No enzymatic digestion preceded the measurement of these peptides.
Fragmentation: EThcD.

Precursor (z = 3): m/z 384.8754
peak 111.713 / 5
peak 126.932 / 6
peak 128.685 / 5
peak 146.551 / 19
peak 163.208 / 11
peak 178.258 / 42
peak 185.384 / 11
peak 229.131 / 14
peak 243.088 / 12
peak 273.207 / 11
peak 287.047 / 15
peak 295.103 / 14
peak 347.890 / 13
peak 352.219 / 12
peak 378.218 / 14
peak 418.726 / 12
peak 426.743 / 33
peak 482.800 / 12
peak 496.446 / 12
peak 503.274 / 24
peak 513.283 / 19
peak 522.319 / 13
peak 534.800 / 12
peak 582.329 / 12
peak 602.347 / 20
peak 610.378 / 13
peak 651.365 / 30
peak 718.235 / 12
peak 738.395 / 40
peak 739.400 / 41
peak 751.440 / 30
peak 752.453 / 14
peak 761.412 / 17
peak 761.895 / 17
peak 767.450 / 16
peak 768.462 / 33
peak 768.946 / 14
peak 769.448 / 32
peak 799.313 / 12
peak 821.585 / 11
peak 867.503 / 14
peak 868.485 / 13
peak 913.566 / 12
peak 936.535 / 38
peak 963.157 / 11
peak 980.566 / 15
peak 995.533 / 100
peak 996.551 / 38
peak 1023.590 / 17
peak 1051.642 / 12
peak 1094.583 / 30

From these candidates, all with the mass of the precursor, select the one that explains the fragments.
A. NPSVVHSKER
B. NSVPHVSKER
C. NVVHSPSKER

Answer: B, NSVPHVSKER. For the b, y, c and z ions, the match counts are 7 for A, 9 for B and 4 for C.

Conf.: 0.99
Ions assigned: 378.218 (y6++), 418.726 (z7++), 426.743 (y7++), 503.274 (z4), 602.347 (z5), 651.365 (c6), 738.395 (c7), 739.400 (z6), 936.535 (z8+H), 995.533 (c9)